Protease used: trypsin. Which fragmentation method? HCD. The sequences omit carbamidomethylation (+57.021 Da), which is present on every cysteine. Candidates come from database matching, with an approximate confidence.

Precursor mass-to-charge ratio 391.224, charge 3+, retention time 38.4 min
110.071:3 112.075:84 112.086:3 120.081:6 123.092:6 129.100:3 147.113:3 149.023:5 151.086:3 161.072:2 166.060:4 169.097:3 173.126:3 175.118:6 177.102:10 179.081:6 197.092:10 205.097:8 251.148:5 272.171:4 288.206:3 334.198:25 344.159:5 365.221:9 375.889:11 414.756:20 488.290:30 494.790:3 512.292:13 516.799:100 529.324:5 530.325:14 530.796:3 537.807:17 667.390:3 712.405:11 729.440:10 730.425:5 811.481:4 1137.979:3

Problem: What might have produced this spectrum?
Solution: [Acetyl]-PGFVTVTRPR
Certainty: 0.99

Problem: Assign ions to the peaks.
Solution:
y_9^2+	516.799
a_1	112.075
y_8^2+	488.290
y_7^2+	414.756
y_4-NH3	512.292
y_6-NH3	712.405
y_6	729.440
b_2	197.092
GF-CO internal	177.102
y_6^2+	365.221
GF internal	205.097
y_1	175.118
b_2-H2O	179.081
F immonium	120.081
b_3	344.159
y_4	529.324
y_7-NH3	811.481
y_2	272.171
a_2	169.097
R-NH3 immonium	112.086

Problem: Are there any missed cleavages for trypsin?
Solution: No site was missed.

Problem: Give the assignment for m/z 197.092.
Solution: Peak at m/z 197.092, assigned b_2: the first 2 residues (PG), charge 1+.